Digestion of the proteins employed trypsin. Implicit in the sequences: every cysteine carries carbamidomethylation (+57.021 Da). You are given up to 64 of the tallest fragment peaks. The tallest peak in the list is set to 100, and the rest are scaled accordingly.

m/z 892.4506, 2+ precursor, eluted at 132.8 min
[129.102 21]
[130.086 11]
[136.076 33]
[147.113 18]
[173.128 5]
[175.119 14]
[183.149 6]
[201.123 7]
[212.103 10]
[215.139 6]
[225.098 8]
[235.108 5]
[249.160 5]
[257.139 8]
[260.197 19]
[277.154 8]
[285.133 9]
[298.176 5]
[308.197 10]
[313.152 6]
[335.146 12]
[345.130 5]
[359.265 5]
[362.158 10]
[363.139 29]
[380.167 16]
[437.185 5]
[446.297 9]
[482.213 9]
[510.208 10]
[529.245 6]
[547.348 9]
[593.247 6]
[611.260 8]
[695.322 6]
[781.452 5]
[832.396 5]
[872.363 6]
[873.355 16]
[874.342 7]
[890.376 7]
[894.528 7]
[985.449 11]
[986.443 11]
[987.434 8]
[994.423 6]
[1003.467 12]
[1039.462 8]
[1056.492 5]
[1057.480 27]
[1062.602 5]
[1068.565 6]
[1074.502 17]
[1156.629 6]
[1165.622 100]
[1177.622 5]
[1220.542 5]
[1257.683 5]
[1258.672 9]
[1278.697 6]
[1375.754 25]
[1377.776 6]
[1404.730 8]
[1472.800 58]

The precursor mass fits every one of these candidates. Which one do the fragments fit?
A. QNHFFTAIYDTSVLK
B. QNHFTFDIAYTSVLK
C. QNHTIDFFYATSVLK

B, which is QNHFTFDIAYTSVLK.

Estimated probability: 99%
Peaks accounted for: 136.076: imm. Y, 363.139: b3-NH3, 1057.480: b9-NH3, 129.102: y1-H2O, 260.197: y2, 147.113: y1, 1074.502: b9, 380.167: b3, 873.355: b7-NH3, 1003.467: b8, 130.086: y1-NH3, 986.443: b8-NH3, 985.449: b8-H2O, 510.208: b4-NH3, 362.158: b3-H2O, 446.297: y4, 285.133: int HF, 547.348: y5, 1404.730: y12, 225.098: b2-H2O, 611.260: b5-NH3, 257.139: int HF-CO, 890.376: b7, 894.528: y8, 529.245: b9-NH3++, 872.363: b7-H2O, 1156.629: y10, 1056.492: b9-H2O, 1220.542: b10-NH3, 781.452: y7, 437.185: b7-NH3++, 359.265: y3, 1257.683: y11, 235.108: int AY